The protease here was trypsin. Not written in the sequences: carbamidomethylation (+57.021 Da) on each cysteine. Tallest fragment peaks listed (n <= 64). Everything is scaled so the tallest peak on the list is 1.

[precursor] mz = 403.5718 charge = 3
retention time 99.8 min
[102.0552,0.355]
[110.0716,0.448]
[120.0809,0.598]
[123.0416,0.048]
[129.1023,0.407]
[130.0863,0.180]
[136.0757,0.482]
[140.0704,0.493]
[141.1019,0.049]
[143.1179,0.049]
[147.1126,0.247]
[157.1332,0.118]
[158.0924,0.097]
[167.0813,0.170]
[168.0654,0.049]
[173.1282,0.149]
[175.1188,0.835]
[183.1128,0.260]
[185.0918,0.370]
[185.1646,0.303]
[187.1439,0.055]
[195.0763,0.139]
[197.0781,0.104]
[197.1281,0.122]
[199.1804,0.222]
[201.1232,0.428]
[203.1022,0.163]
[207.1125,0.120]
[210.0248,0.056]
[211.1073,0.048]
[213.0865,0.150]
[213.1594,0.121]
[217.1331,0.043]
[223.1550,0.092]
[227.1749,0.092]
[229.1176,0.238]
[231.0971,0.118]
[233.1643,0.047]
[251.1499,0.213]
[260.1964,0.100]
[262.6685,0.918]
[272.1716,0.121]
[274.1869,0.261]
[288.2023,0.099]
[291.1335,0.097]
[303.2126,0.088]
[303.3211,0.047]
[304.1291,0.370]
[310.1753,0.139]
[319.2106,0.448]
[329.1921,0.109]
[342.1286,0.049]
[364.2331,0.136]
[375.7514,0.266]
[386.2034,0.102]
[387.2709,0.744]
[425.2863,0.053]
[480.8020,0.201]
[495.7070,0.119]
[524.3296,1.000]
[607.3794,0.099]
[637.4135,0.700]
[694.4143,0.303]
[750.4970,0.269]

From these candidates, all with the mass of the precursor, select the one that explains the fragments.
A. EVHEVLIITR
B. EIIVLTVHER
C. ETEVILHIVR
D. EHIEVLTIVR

Result: C, ETEVILHIVR.

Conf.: confident
Marked peaks: 102.0552 (a1), 110.0716 (immonium H), 158.0924 (y1-NH3), 175.1188 (y1), 185.1646 (int(VI-CO)), 199.1804 (int(IL-CO)), 201.1232 (int(EV-CO)), 203.1022 (a2), 211.1073 (int(EV-H2O)), 213.0865 (b2-H2O), 213.1594 (int(VI)), 223.1550 (int(LH-CO)), 227.1749 (int(IL)), 229.1176 (int(EV)), 231.0971 (b2), 251.1499 (int(LH)), 262.6685 (y4(2+)), 274.1869 (y2), 319.2106 (y5(2+)), 342.1286 (b3-H2O), 364.2331 (int(ILH)), 375.7514 (y6(2+)), 387.2709 (y3), 425.2863 (y7(2+)), 480.8020 (y8-H2O(2+)), 524.3296 (y4), 637.4135 (y5), 750.4970 (y6)